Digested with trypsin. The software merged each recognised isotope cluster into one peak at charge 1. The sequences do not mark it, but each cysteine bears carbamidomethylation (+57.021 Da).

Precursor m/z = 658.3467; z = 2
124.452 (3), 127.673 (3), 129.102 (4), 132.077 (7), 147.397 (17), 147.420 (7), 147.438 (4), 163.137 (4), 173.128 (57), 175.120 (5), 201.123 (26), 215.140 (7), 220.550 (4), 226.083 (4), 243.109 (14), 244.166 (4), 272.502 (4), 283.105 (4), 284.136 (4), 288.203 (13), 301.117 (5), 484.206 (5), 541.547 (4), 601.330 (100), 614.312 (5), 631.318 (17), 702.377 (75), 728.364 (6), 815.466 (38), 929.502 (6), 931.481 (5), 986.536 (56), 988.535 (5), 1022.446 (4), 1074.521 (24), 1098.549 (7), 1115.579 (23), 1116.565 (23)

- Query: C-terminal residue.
  R = arginine.

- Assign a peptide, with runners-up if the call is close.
  SLEGNLTPSEIR - 0.99

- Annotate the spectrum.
  a2 (173.128) | y1 (175.120) | b2 (201.123) | internal LT (215.140) | y2 (288.203) | b5-NH3 (484.206) | y5 (601.330) | b6 (614.312) | y6 (702.377) | y7 (815.466) | y8 (929.502) | y9 (986.536) | y10-NH3 (1098.549) | y10 (1115.579)